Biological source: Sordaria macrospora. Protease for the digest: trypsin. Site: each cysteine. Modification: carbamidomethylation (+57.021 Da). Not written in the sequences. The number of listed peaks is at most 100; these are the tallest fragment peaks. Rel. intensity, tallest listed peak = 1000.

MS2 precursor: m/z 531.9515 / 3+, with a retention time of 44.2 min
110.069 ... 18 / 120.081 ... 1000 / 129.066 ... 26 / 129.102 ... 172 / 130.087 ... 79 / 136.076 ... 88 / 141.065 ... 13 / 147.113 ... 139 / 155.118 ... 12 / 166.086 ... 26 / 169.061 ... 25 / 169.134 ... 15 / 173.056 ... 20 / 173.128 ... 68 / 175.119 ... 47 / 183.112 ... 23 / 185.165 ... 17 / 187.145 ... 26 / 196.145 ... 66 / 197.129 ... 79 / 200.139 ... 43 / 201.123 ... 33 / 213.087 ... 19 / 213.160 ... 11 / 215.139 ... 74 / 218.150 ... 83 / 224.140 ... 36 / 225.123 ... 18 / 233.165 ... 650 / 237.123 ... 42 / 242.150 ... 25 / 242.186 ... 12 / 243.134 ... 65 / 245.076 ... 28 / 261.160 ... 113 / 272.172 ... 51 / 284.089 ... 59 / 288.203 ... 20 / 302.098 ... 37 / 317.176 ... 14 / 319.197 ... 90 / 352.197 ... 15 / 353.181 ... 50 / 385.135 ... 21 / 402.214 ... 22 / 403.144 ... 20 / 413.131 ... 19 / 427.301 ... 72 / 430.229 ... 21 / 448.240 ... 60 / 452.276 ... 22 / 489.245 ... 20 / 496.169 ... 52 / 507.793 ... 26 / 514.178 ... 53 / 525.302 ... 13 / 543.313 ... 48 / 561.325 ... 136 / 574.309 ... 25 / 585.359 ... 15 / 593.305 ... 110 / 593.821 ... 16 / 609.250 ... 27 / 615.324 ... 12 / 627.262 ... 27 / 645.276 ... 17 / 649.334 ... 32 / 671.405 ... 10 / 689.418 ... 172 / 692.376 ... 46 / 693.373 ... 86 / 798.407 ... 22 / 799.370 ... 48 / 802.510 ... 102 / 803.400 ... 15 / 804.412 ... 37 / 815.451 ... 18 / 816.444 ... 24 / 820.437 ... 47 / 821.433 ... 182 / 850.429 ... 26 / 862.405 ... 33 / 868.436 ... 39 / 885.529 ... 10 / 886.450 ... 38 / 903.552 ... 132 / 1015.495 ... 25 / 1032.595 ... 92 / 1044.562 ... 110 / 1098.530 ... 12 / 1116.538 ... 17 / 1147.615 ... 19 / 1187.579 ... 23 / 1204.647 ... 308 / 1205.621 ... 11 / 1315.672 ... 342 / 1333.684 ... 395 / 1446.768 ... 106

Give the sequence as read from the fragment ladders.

Neutral mass 1592.833 Da (precursor m/z 531.9515, 3+).

From the C-terminus, the y series, with water plus one proton (19.018) as its origin:
y1 147.113: +128.095 = K
y2 218.150: +71.037 = A
y3 319.197: +101.047 = T
y4 448.240: +129.043 = E
y5 561.325: +113.085 = L/I
y6 689.418: +128.093 = K
y7 802.510: +113.092 = L/I
y8 903.552: +101.042 = T
y9 1032.595: +129.043 = E
y10 1147.615: +115.020 = D
y11 1204.647: +57.032 = G
y12 1333.684: +129.037 = E
y13 1446.768: +113.084 = L/I
End of the y ladder to MH+: 147.07 = F

The sequence assigned to this spectrum is FLEGDETLKLETAK, and its computed mass is 1592.830 Da. The mass differences alone cannot distinguish L from I.

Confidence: 99%
Annotation: F immonium = 120.081; y1-H2O = 129.102; y1-NH3 = 130.087; y1 = 147.113; internal GD = 173.056; internal TL-CO = 187.145; internal TL-H2O = 197.129; y2-H2O = 200.139; y2-NH3 = 201.123; internal TL = 215.139; y2 = 218.150; internal LE-H2O = 225.123; a2 = 233.165; internal LK = 242.186; internal LE = 243.134; internal DE = 245.076; b2 = 261.160; internal EGD-H2O = 284.089; internal EGD = 302.098; y3 = 319.197; internal GDET = 403.144; y4-H2O = 430.229; y4 = 448.240; y8++ = 452.276; y9-H2O++ = 507.793; y5-H2O = 543.313; y5 = 561.325; y10++ = 574.309; y11-H2O++ = 593.821; y6-H2O = 671.405; y6 = 689.418; y7 = 802.510; y8 = 903.552; y9 = 1032.595; y10 = 1147.615; y11 = 1204.647; y12-H2O = 1315.672; y12 = 1333.684; y13 = 1446.768